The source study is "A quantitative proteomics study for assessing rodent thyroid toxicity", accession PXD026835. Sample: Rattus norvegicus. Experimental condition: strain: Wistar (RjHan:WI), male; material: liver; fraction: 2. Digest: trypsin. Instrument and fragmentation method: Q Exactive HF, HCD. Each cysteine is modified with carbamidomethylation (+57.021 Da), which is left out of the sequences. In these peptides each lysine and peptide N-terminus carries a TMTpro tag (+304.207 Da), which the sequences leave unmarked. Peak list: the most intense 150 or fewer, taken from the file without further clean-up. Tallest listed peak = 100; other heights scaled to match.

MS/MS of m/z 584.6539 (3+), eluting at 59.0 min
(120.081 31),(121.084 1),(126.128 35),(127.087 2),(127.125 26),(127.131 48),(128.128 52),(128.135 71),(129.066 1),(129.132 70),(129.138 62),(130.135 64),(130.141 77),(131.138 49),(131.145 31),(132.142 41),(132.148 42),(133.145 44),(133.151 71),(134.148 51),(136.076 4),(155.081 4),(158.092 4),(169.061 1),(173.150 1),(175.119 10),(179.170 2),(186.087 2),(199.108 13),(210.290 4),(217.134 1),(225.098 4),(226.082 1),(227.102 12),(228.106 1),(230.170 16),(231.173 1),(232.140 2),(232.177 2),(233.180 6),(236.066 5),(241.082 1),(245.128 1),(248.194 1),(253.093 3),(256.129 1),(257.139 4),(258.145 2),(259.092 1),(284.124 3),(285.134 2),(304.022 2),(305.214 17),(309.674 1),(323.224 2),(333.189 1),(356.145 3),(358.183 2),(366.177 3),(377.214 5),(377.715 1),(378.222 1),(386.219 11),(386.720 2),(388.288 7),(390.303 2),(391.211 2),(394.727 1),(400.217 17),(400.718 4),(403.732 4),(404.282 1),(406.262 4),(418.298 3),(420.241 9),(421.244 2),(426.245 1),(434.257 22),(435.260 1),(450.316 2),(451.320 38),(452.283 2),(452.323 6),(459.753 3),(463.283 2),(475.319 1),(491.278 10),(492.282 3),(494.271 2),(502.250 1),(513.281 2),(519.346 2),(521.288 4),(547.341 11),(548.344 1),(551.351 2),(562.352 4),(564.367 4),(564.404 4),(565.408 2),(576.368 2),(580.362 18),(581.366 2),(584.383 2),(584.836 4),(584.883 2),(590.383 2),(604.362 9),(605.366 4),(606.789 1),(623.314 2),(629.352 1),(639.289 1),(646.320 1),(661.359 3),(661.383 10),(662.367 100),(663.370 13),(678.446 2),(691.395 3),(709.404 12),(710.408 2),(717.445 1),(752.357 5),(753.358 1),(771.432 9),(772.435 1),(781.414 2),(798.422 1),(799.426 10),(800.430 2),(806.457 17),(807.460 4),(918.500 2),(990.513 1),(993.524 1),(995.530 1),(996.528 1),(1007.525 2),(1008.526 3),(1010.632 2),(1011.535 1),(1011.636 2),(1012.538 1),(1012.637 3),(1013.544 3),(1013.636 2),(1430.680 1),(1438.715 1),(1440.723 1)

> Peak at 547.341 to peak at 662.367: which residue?
Between the peaks lies a gap of 115.026, matching aspartate (D), for which the residue mass is 115.027.

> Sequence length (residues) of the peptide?
The peptide has 9 residues.

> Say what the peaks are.
b_3 = 662.367, tag reporter = 130.141, tag reporter = 128.135, tag reporter = 133.151, tag reporter = 129.132, tag reporter = 130.135, tag reporter = 129.138, tag reporter = 128.128, tag reporter = 134.148, tag reporter = 131.138, tag reporter = 127.131, tag reporter = 133.145, tag reporter = 132.148, tag reporter = 132.142, y_1 = 451.320, tag reporter = 126.128, tag reporter = 131.145, imm. F = 120.081, tag reporter = 127.125, b_1 = 434.257, y_2 = 580.362, y_4 = 806.457, cleaved tag = 305.214, b_4^2 = 400.217, b_3 M+1 = 663.370, PE-28 internal = 199.108, PE internal = 227.102, y_3 = 709.404, b_2 = 547.341, b_4 = 799.426, a_4 = 771.432, y_1 M+1 = 452.323, y_2-18 = 562.352, b_4^2 M+1 = 400.718, DH-28 internal = 225.098, HF-28 internal = 257.139, a_1 = 406.262, y_4 M+1 = 807.460, y_4^2 = 403.732, PEE internal = 356.145, y_3-18 = 691.395, LDH internal = 366.177, DH internal = 253.093, y_2 M+1 = 581.366, a_2 = 519.346, y_3 M+1 = 710.408, b_4-18^2 = 391.211, b_4 M+1 = 800.430, b_4-18 = 781.414, HF internal = 285.134, FP internal = 245.128, b_1 M+1 = 435.260, imm. F M+1 = 121.084, EE-18 internal = 241.082, b_2 M+1 = 548.344, FP-28 internal = 217.134, EE internal = 259.092, PE internal M+1 = 228.106, y_4-18^2 = 394.727, a_4 M+1 = 772.435

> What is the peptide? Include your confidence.
1. ELDHFPEEK 99%

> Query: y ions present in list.
y1, y2, y3 and y4.

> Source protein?
Ferrochelatase (Fech, A0A8I6GEM4), residues 274 to 282 (shared; other genes: 1).